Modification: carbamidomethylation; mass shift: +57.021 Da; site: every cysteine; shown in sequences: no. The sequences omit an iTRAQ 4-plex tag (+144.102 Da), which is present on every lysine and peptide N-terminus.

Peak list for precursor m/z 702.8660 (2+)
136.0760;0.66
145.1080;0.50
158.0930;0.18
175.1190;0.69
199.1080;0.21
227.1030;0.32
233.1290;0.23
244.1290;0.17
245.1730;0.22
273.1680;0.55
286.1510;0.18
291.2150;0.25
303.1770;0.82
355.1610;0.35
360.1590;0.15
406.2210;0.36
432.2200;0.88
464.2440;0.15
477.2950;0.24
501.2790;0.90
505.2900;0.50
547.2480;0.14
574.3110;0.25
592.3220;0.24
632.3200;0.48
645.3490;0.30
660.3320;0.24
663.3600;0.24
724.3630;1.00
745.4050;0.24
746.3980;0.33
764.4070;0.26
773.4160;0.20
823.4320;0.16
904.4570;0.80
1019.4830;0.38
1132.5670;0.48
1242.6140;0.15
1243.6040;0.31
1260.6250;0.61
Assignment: QLDMILDEQR
Estimated probability: 0.99
Molecular formula: C56[13C]3H101N16[15N]O20S
Precursor error: -1.9 ppm
From protein: Protein ERGIC-53 (Lman1, Q9D0F3)
Position in protein: 359-368
Annotation:
145.11  tag ion
158.09  y1-NH3+
175.12  y1+
245.17  a1+
273.17  b1+
286.15  y2-NH3+
303.18  y2+
360.16  int LDM
432.22  y3+
501.28  b3+
547.25  y4+
632.32  b4+
660.33  y5+
745.41  b5+
773.42  y6+
904.46  y7+
1019.48  y8+
1132.57  y9+

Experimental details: The sample material stems from Mus musculus. Experimental condition: material: sperm; itraq mix: Cmtm4 knockout and wild type. enzyme=trypsin. The data come from Q Exactive.